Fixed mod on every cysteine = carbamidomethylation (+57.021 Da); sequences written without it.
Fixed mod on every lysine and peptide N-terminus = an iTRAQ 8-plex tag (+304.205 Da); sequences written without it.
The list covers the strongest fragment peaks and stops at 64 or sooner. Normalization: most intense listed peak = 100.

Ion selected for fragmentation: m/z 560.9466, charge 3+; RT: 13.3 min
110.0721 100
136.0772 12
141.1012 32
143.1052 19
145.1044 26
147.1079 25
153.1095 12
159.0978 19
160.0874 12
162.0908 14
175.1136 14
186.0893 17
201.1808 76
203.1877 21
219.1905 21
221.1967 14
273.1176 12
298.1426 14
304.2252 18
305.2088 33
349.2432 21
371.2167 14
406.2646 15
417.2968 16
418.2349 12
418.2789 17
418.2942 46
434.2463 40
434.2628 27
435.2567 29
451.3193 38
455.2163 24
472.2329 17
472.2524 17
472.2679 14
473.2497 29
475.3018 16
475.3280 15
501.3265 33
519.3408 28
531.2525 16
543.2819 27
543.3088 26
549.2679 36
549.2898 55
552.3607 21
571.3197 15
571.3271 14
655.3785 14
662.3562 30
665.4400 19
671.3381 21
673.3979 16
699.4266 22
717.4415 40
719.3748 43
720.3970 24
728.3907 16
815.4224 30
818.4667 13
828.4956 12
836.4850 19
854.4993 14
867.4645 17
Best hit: EDLGFSGQAPAER, probability 0.99
Formula: C65[13C]7H113N20[15N]O25; Precursor error: -14.4 ppm; Intensity explained: 20%; Bond coverage: 8 of 12; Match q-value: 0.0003; From protein: Prosaposin receptor GPR37 (Gpr37, Q9QYC6); Residues: 396-408; Observed mass: 1679.818 Da; Residues whose order the peaks leave open: F5-G7, P10-E12
Annotation: 175.11: y1; 305.21: whole tag; 406.26: a1; 434.26: b1; 455.22: y4-NH3; 472.25: y4; 543.28: y5; 549.29: b2; 662.36: b3; 671.34: y6; 719.37: b4

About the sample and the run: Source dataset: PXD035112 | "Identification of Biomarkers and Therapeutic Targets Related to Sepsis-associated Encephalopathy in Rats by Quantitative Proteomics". The biological source of the sample is Rattus norvegicus. Recorded for this sample: strain: Sprague-Dawley; material: whole brain tissue; time: 24 h after surgery; mixed groups: cecal ligation and puncture sepsis and sham surgery. For digestion, trypsin was used. Tandem mass spectra were obtained on TripleTOF 5600.